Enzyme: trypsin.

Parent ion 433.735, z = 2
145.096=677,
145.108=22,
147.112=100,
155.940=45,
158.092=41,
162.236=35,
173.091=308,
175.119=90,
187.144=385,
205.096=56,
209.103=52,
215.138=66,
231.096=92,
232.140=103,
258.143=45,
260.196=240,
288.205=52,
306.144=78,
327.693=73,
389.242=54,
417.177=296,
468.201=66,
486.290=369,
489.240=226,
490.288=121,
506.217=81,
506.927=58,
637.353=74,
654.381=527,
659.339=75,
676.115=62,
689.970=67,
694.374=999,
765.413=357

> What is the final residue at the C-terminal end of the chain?
Lysine, symbol K.

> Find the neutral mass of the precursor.
Take the m/z, subtract 1.00728, multiply what remains by 2, and you get 865.455 Da.

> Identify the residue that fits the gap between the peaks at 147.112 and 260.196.
Delta = 113.084; match: leucine or isoleucine (L/I) (residue mass 113.084).

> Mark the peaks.
m/z 147.112: y1
m/z 260.196: y2
m/z 389.242: y3
m/z 490.288: y4
m/z 637.353: y5
m/z 694.374: y6
m/z 765.413: y7
m/z 173.091: b2
m/z 145.096: a2
m/z 205.096: internal GF
m/z 231.096: internal TE
m/z 306.144: internal GFT

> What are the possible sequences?
TAGFTEIK
Conf.: secure

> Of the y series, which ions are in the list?
y1, y2, y3, y4, y5, y6 and y7.

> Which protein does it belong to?
DEAD-box ATP-dependent RNA helicase 7 (RH7, Q39189), residues 528 to 535 (shared; other genes: 2).

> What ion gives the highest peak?
You are looking at y6 at m/z 694.374, which corresponds to the last 6 residues (GFTEIK), charge 1+.

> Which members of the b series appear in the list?
b2.